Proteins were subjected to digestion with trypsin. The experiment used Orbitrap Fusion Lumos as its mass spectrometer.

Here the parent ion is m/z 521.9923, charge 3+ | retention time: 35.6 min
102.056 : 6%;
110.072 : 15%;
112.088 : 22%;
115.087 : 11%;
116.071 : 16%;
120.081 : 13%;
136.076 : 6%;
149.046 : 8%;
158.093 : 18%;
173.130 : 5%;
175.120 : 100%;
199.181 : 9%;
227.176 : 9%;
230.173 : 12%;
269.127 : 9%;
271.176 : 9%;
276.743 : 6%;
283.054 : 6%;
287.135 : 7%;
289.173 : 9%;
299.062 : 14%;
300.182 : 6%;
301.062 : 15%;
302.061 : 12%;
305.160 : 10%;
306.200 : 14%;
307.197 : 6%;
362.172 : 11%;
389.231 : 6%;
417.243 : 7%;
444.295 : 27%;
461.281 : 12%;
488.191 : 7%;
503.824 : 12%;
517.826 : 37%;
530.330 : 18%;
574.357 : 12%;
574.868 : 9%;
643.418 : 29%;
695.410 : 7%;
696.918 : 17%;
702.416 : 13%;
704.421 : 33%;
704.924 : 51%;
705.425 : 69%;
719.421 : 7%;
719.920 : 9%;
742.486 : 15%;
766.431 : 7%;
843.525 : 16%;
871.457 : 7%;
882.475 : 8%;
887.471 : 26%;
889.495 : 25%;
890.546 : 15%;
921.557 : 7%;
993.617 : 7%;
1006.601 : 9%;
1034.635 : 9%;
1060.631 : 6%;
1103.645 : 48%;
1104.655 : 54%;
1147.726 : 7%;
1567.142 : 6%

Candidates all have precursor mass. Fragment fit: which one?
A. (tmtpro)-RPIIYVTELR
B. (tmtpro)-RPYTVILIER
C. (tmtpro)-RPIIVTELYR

Option: B; peptide: (tmtpro)-RPYTVILIER. The number of matched b and y ions is 6 for A, 14 for B and 3 for C.

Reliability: 99%
Explained peaks:
- 102.056: Imm-E
- 112.088: Imm-R-NH3
- 136.076: Imm-Y
- 158.093: y1-NH3
- 175.120: y1
- 271.176: b2-NH3²⁺
- 287.135: y2-NH3
- 362.172: int PYT
- 417.243: y3
- 461.281: b5²⁺
- 517.826: b6²⁺
- 530.330: y4
- 574.357: b7²⁺
- 643.418: y5
- 742.486: y6
- 843.525: y7
- 921.557: b5
- 1006.601: y8
- 1034.635: b6
- 1103.645: y9
- 1104.655: y9 13C
- 1147.726: b7